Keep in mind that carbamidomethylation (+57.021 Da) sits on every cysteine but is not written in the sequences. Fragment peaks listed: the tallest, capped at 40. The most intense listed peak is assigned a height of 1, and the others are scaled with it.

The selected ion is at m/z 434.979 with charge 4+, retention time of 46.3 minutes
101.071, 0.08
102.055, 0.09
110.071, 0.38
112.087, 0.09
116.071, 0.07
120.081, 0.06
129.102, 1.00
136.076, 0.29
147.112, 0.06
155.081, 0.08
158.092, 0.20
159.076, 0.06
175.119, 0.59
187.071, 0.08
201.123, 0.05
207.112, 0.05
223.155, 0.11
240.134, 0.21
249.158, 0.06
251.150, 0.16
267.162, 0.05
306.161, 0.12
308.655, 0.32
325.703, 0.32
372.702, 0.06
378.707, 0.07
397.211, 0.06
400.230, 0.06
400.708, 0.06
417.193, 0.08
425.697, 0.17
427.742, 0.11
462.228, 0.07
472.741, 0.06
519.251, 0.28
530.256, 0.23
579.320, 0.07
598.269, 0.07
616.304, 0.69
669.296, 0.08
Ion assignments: y6 = 616.304 | y1 = 175.119 | imm(H) = 110.071 | y6 2+ = 308.655 | y5 = 519.251 | y10 2+ = 530.256 | y1-NH3 = 158.092 | b2 = 251.150 | a2 = 223.155 | imm(E) = 102.055 | imm(R-NH3) = 112.087 | internal PG = 155.081 | internal DA = 187.071 | y4 = 462.228 | b5 = 579.320 | internal DA-CO = 159.076 | b7 2+ = 397.211 | y7 2+ = 372.702 | y9 2+ = 472.741
Call: HLKAEVDAEKPGATDR
Estimated confidence: very high
Next best: nothing close
PTMs: none; Chemical formula: C73H121N23O26; Cleavages seen: 9 of 15; Observed mass: 1735.887 Da

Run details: The specimen is from Homo sapiens. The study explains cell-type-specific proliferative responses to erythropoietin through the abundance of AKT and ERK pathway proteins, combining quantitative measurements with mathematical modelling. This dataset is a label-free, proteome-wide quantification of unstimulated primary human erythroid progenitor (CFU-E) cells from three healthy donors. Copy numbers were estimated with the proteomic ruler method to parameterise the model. Recorded for this sample: strain: primary erythroid progenitor (CFU-E) cells; material: whole cell lysate; clinical group: healthy donor; treatment: unstimulated, growth factor deprived; method: label-free LC-MS/MS, Q Exactive. The protease used was trypsin. MS/MS fragmentation: HCD.